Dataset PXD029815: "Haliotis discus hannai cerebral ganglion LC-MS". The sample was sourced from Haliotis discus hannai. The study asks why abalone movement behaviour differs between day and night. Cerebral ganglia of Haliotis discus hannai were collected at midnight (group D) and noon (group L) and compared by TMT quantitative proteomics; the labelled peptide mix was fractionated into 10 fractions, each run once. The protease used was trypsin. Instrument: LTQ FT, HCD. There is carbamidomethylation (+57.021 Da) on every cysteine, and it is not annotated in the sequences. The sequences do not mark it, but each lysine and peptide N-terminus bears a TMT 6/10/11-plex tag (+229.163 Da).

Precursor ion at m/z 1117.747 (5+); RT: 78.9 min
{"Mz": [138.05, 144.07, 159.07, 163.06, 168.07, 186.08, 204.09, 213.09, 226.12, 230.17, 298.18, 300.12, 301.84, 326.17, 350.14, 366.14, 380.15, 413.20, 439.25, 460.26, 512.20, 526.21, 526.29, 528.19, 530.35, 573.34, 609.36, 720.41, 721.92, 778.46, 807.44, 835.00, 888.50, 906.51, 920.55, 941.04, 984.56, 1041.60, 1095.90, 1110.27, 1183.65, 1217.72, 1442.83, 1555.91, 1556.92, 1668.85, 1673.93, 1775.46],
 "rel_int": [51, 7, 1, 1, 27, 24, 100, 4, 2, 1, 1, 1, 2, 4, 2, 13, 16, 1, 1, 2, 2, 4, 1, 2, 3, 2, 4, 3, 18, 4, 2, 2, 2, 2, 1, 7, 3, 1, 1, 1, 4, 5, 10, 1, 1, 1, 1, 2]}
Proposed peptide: no confident match
Precursor neutral mass: 5583.699 Da